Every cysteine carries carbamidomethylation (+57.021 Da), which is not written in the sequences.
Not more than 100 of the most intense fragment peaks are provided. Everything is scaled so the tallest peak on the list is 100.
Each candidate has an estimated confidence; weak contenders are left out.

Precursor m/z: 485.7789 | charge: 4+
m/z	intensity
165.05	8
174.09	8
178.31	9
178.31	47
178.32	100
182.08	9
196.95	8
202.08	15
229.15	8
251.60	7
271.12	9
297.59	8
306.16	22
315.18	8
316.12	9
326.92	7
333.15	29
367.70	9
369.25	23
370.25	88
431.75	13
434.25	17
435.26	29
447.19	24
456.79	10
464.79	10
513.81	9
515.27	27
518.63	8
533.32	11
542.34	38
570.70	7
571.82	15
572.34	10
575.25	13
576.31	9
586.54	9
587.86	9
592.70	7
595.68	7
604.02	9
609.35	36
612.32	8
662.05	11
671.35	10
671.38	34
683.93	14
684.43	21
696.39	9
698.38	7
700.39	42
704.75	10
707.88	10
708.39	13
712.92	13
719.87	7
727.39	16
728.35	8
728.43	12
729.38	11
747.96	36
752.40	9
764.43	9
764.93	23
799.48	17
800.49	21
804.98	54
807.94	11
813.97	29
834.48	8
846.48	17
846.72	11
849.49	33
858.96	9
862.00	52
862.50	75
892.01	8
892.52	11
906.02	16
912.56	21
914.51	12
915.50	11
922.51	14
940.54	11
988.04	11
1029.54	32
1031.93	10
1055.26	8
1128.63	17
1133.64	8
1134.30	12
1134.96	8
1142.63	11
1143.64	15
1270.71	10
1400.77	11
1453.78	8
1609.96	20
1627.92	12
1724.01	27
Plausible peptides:
  NSNNQKIVNLKEKVAQL: 99%
Calculated mass: 1939.0851 Da
Mass error: +0.7 ppm
Matched intensity: 46%
Bond coverage: 13 of 16
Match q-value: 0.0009
Source protein: Fibrinogen gamma chain (FGG, P02679)
Residues: 141-157
Species: Homo sapiens
Observed mass: 1939.086 Da
Fragment annotation: 174.09 -> a2 | 202.08 -> b2 | 315.18 -> z3 | 316.12 -> b3 | 333.15 -> c3 | 447.19 -> c4 | 456.79 -> z8 2+ | 464.79 -> y8 2+ | 513.81 -> z9 2+ | 515.27 -> c9 2+ | 542.34 -> z5 | 571.82 -> c10 2+ | 575.25 -> c5 | 604.02 -> z16 3+ | 671.38 -> z6 | 683.93 -> z12 2+ | 684.43 -> z12 2+ 13C | 700.39 -> c12 2+ | 747.96 -> z13 2+ | 764.43 -> c13 2+ | 799.48 -> z7 | 800.49 -> z7+H | 804.98 -> z14 2+ | 813.97 -> c14 2+ | 849.49 -> c15 2+ | 862.00 -> z15 2+ | 862.50 -> z15 2+ 13C | 912.56 -> z8 | 915.50 -> c8 | 1029.54 -> c9 | 1142.63 -> c10 | 1143.64 -> c10 13C | 1609.96 -> z14+H | 1724.01 -> z15+H

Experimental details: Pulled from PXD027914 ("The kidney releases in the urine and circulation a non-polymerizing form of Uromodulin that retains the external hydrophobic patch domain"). Sample origin: Homo sapiens. Conditions of this sample: method: Orbitrap Fusion Lumos, chymotrypsin digest, EThcD. Proteolytic enzyme: chymotrypsin. Fragmentation: EThcD.